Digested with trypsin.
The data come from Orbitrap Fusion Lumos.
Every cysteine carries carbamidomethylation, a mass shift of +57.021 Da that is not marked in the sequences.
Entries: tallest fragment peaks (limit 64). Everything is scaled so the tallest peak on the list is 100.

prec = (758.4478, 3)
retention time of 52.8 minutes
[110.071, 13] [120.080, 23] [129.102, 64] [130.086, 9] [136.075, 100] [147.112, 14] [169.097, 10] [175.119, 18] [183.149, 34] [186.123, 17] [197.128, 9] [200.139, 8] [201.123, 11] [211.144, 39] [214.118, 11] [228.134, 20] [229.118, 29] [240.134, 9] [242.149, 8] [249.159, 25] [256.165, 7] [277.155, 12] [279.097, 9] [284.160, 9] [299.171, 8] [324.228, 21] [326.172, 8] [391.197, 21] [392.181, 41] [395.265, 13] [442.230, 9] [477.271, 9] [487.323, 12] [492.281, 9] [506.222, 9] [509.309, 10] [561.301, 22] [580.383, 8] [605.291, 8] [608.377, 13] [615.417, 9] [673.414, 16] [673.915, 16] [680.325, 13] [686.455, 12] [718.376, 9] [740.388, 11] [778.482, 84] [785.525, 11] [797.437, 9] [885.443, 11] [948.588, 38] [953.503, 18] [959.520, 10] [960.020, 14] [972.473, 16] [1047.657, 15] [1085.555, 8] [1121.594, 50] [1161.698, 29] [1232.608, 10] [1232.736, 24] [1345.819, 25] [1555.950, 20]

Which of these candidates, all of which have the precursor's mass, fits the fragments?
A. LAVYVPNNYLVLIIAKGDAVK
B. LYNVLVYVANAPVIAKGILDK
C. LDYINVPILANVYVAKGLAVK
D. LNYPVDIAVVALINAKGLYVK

Pick C, LDYINVPILANVYVAKGLAVK. Ion types: b and y; matched: 1 for A, 4 for B, 16 for C and 4 for D.

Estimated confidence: 99%
Identified fragments: 136.075 = immonium Y, 778.482 = y15^2, 129.102 = y1-H2O, 392.181 = b3, 211.144 = int. PI, 948.588 = y9, 183.149 = int. PI-CO, 1161.698 = y11, 229.118 = b2, 1345.819 = y13, 249.159 = int. YI-CO, 1232.736 = y12, 324.228 = int. PIL, 391.197 = int. YIN, 1555.950 = y15, 228.134 = int. IN, 186.123 = int. KG, 673.915 = y13^2 isotope, 673.414 = y13^2, 1047.657 = y10, 147.112 = y1, 608.377 = int. PILANV, 395.265 = int. PILA, 686.455 = y7, 277.155 = int. YI, 487.323 = y5, 214.118 = int. NV, 785.525 = y8, 201.123 = a2, 509.309 = int. PILAN, 615.417 = y6, 506.222 = int. DYIN, 197.128 = int. VP, 130.086 = y1-NH3, 279.097 = int. DY, 718.376 = b6, 299.171 = int. LAN, 242.149 = int. GLA, 200.139 = int. AK